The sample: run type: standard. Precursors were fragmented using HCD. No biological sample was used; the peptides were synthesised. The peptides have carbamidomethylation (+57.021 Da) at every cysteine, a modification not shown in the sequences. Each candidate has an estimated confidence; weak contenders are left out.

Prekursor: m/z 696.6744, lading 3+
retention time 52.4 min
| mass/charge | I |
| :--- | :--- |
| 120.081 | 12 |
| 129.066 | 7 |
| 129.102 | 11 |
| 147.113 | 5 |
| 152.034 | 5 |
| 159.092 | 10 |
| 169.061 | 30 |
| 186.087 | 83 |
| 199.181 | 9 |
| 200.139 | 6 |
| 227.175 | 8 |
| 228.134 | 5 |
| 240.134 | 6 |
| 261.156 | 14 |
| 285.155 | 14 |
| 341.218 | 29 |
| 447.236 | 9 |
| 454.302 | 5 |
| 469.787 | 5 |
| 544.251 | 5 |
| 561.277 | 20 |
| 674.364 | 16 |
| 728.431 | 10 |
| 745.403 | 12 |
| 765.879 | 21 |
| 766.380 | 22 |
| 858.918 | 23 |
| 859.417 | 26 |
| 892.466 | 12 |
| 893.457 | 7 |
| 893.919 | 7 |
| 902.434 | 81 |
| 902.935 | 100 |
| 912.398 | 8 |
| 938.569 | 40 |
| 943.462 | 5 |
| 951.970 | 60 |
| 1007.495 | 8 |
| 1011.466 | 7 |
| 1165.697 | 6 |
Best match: GQVSWGRYFDFAINWNK, 99%
PTMs: none | Elemental formula: C99H134N26O25 | Mass error: +0.0 ppm | Backbone bonds with an ion: 12 of 16
Peaks accounted for: 902.935: y(14)++ M+1; 186.087: b(2); 902.434: y(14)++; 951.970: y(15)++; 169.061: b(2)-NH3; 859.417: y(13)++ M+1; 858.918: y(13)++; 766.380: y(12)++ M+1; 765.879: y(12)++; 561.277: y(4); 674.364: y(5); 285.155: b(3); 261.156: y(2); 745.403: y(6); 120.081: Imm-F; 892.466: y(7); 129.102: y(1)-H2O; 159.092: Imm-W; 447.236: y(3); 1007.495: y(8); 893.919: y(14)-NH3++; 200.139: internal QV-CO; 228.134: internal QV; 147.113: y(1); 943.462: y(15)-NH3++; 544.251: y(4)-NH3